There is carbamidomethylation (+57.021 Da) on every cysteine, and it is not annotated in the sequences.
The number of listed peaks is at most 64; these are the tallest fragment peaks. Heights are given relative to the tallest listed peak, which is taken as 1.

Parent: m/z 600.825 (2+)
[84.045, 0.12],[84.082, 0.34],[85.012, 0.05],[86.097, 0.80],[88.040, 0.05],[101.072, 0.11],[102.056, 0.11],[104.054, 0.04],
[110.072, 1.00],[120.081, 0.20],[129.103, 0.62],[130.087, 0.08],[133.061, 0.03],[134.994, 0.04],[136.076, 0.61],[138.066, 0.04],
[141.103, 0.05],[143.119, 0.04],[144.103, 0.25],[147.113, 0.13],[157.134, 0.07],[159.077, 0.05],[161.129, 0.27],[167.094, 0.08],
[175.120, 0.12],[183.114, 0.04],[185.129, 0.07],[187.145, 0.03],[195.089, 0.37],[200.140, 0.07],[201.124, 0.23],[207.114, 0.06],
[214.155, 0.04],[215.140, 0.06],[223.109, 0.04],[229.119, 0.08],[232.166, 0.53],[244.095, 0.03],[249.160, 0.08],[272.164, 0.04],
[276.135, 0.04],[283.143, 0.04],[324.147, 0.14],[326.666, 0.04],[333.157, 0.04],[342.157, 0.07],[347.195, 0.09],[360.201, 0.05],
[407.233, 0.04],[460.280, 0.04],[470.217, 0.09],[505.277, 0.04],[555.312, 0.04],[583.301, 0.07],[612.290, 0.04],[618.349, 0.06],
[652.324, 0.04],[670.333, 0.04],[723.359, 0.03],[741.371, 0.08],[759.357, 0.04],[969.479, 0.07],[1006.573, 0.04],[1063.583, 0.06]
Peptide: unknown
Measured neutral mass: 1199.635 Da

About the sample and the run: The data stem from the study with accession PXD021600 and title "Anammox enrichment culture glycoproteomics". Species listed for the study: Candidatus Kuenenia stuttgartensis and Candidatus Brocadia sapporoensis. The sample: material: enrichment culture biomass. enzyme=trypsin. How were the spectra acquired? On Q Exactive, using HCD.